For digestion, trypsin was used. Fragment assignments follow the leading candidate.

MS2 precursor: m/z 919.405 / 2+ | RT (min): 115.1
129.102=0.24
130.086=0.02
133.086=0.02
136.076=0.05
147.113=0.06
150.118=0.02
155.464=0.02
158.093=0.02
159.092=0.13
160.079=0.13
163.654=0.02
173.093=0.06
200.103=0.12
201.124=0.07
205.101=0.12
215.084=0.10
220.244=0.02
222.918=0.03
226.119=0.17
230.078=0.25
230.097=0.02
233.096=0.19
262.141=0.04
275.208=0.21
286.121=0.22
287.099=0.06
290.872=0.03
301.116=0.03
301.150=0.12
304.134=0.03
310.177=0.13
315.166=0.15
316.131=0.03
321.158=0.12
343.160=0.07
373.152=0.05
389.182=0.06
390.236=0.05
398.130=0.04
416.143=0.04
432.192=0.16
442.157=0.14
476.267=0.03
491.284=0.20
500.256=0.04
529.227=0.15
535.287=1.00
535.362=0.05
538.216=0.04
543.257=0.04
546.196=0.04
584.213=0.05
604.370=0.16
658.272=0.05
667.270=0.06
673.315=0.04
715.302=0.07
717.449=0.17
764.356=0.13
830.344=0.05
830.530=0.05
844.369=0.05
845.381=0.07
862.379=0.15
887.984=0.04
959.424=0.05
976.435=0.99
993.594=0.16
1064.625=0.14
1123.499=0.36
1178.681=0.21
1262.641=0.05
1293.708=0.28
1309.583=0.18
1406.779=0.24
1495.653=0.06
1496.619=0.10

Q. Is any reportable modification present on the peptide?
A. No modification to report.

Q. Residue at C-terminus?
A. Lysine (K)

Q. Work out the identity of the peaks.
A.
  147.113 y1
  310.177 y2
  535.287 y4
  764.356 y6
  976.435 y8
  1123.499 y9
  1309.583 y10
  1495.653 y12
  230.078 b3
  343.160 b4
  529.227 b6
  715.302 b7
  862.379 b8
  959.424 b9
  129.102 y1-18
  130.086 y1-17
  844.369 b8-18
  315.166 a4
  226.119 PQ internal
  316.131 EW internal
  373.152 GEW internal
  389.182 PQY internal
  442.157 PDND internal
  667.270 PDNDPQ internal
  136.076 Imm-Y
  159.092 Imm-W

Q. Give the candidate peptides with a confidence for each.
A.
* GGDIGEWFPDNDPQYK: confident
Likely also present: MTAQLDNAYILLTDKK (2+, m/z 919.49): b2 233.096, y2 275.208, b3 304.134, y3 390.236, b4 432.192, y4 491.284, y5 604.370, y6 717.449, y7 830.530, b8 845.381, y8 993.594, y10 1178.681, y11 1293.708, y12 1406.779